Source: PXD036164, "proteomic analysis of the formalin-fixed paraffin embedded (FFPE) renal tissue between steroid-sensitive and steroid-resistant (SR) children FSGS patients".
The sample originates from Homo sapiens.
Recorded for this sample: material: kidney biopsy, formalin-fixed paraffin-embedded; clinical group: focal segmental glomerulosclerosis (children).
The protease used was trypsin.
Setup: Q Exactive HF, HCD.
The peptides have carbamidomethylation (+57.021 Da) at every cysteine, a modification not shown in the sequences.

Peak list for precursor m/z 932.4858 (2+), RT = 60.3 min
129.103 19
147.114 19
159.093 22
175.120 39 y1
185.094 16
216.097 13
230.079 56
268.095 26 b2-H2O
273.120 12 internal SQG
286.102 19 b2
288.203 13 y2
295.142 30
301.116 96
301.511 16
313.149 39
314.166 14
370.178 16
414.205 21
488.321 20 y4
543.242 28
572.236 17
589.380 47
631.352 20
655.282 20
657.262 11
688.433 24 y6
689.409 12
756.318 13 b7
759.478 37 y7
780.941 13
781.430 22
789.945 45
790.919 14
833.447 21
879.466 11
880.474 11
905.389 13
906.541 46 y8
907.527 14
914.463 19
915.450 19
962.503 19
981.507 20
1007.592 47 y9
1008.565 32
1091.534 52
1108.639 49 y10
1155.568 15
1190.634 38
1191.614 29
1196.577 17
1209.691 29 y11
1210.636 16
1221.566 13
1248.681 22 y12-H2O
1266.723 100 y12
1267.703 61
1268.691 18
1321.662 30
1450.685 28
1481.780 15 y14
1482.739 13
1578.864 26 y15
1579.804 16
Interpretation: (fo)-QEPSQGTTTFAVTSILR (0.80)
Observed mass: 1862.957 Da